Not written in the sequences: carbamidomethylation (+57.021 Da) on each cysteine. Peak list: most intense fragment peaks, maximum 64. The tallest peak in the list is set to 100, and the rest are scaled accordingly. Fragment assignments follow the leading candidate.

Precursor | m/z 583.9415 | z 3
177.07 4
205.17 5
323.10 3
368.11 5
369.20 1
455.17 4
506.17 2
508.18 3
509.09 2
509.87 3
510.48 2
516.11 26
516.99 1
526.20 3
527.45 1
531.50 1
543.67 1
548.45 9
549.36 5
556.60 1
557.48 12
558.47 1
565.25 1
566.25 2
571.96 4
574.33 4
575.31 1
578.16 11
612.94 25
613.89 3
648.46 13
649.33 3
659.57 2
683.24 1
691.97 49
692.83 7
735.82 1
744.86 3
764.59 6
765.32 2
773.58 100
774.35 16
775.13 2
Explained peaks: 773.58 [y13(2+)] | 691.97 [y12(2+)] | 516.11 [y13(3+)] | 612.94 [y10(2+)] | 648.46 [y11(2+)] | 578.16 [prec-18(3+)] | 368.11 [b3] | 205.17 [b2] | 177.07 [a2] | 455.17 [b4] | 508.18 [b5-18] | 526.20 [b5] | 369.20 [b3+i]
ID: GFYSAPDEITEDLHR (0.90)
Modified residues: none | Molecular formula: C77H112N20O27 | Theoretical neutral mass: 1748.8006 Da | Mass error: +1.2 ppm | Explained intensity: 71% | Cleavages seen: 4 of 14 | Measured neutral mass: 1748.803 Da | Order not shown by the fragments: G1-F2, P6-R15

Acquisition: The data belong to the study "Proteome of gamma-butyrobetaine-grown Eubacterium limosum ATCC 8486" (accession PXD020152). Sample source (organism): Eubacterium limosum. The protease here was trypsin. Acquired on Orbitrap Fusion. Fragment tolerance: 0.5 m/z.